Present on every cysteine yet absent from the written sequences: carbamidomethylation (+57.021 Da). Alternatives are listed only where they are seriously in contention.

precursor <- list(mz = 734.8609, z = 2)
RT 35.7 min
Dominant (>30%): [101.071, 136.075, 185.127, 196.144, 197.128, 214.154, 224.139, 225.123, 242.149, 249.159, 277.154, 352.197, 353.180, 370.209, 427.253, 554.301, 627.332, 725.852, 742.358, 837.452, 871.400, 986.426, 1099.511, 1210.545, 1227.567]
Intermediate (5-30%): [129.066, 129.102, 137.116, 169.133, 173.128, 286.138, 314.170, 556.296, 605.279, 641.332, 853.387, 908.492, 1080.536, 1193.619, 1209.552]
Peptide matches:
  QLQLDEDAELER[+10.0083] 0.99
Mods: a heavy SILAC label on R12
Molecular formula: C54[13C]6H99N13[15N]4O25
Monoisotopic mass: 1467.7081 Da
Error: -0.6 ppm
Intensity explained: 64%
Bonds covered: 10 of 11
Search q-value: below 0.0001
Species: Homo sapiens
Observed mass: 1467.707 Da
Stretches of unproven order: Q1-L2
Explained peaks:
m/z 185.13: y1
m/z 314.17: y2
m/z 427.25: y3
m/z 556.30: y4
m/z 627.33: y5
m/z 742.36: y6
m/z 871.40: y7
m/z 986.43: y8
m/z 1099.51: y9
m/z 1227.57: y10
m/z 242.15: b2
m/z 370.21: b3
m/z 853.39: y7-18
m/z 1209.55: y10-18
m/z 1210.55: y10-17
m/z 605.28: y10-18^2
m/z 224.14: b2-18
m/z 225.12: b2-17
m/z 352.20: b3-18
m/z 353.18: b3-17
m/z 101.07: a1
m/z 214.15: a2
m/z 725.85: prec-18^2

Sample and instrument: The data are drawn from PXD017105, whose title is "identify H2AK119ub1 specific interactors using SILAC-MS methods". The analysed material came from Homo sapiens. The sample: strain: HEK293T; material: nuclear extract pull-down; extract: mononucleosome pull-down, in-gel digest; bait: H2AK119ub1 mononucleosome and unmodified H2A mononucleosome mixed. The proteins had been digested by trypsin. Data were collected with HCD fragmentation on Q Exactive.